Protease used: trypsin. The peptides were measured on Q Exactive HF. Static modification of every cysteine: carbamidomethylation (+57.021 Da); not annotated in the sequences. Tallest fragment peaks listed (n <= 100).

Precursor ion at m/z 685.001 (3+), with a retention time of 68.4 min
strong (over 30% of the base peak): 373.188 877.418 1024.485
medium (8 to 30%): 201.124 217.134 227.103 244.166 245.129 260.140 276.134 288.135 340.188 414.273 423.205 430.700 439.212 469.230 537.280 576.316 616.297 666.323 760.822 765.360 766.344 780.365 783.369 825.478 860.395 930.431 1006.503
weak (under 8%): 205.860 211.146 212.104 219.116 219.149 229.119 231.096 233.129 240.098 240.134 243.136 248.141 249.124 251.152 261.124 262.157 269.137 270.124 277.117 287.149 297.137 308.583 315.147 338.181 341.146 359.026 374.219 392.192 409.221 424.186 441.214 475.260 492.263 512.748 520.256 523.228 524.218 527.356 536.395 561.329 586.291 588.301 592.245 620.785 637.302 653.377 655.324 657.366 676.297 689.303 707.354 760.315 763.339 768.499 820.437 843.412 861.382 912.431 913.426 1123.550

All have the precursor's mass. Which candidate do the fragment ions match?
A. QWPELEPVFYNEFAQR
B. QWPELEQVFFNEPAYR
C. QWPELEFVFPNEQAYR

The peptide is QWPELEFVFPNEQAYR (C).

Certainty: secure, 99%
Assigned peaks: 212.104: PN internal | 217.134: FP-CO internal | 227.103: PE internal | 243.136: EL internal | 245.129: FP internal | 249.124: EF-CO internal | 277.117: EF internal | 287.149: a2 | 297.137: b2-H2O | 315.147: b2 | 338.181: y2 | 340.188: PEL internal | 341.146: PNE internal | 392.192: y3-NH3 | 409.221: y3 | 430.700: y7-NH3^2 | 439.212: y7^2 | 469.230: PELE internal | 512.748: y8^2 | 520.256: y4-NH3 | 523.228: b4-H2O | 524.218: b4-NH3 | 537.280: y4 | 616.297: PELEF internal | 637.302: b5-NH3 | 666.323: y5 | 763.339: y6-NH3 | 765.360: b6-H2O | 766.344: b6-NH3 | 780.365: y6 | 783.369: b6 | 860.395: y7-NH3 | 877.418: y7 | 912.431: b7-H2O | 930.431: b7 | 1024.485: y8 | 1123.550: y9